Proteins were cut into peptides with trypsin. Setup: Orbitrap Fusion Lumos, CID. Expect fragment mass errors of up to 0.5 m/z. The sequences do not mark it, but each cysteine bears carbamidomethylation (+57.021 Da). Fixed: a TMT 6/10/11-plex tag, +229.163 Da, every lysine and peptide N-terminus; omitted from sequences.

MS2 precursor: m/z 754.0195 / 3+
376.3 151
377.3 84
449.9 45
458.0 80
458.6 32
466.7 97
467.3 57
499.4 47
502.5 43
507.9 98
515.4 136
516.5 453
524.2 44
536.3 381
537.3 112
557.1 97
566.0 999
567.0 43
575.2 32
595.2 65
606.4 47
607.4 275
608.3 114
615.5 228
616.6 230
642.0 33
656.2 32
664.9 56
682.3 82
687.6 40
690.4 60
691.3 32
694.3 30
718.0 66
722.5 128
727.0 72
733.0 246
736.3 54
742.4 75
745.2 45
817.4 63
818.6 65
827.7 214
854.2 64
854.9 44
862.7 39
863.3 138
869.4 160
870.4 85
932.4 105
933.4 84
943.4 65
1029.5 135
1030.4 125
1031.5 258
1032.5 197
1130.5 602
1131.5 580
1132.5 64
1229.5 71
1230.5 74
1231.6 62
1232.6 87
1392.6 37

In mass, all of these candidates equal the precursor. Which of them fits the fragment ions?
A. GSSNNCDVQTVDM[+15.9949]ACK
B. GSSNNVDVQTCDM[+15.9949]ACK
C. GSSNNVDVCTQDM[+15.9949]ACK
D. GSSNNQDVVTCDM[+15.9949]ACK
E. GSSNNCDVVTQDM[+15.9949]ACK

D (GSSNNQDVVTCDM[+15.9949]ACK). Totals of matched b and y ions: 6 for A, 11 for B, 7 for C, 18 for D and 7 for E.

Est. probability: 0.99
Interpreted peaks:
| m/z | ion |
|---|---|
| 566.0 | b9^2+ |
| 1130.5 | y7 |
| 516.5 | b8^2+ |
| 536.3 | y2 |
| 607.4 | y3 |
| 1031.5 | b8 |
| 616.6 | b10^2+ |
| 615.5 | y8^2+ |
| 827.7 | b13^2+ |
| 1032.5 | b8 13C |
| 869.4 | y5 |
| 376.3 | y1 |
| 863.3 | b14^2+ |
| 515.4 | y6^2+ |
| 1029.5 | y6 |
| 722.5 | y10^2+ |
| 608.3 | y3 13C |
| 537.3 | y2 13C |
| 932.4 | b7 |
| 466.7 | b7^2+ |
| 870.4 | y5 13C |
| 1229.5 | y8 |
| 817.4 | b6 |
| 664.9 | y9^2+ |
| 736.3 | y4-18 |
| 575.2 | b4 |